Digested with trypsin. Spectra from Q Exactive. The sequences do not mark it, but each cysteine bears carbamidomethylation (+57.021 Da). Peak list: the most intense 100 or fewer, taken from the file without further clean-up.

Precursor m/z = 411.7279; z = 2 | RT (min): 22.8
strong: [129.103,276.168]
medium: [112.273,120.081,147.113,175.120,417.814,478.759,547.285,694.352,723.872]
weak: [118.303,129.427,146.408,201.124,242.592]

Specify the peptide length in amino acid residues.
The peptide is 7 residues long.

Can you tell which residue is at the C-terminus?
R = arginine.

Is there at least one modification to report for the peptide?
The answer is no.

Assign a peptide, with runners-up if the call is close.
KFGVDTR
ID confidence: very strong, 99%

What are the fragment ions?
120.08 (imm. F) | 175.12 (y1) | 276.17 (b2) | 547.29 (b5) | 694.35 (y6)

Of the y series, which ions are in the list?
y1 and y6.

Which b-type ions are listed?
b2 and b5.

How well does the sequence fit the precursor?
Using the theoretical m/z of 411.7271, one obtains an error of +2.1 ppm.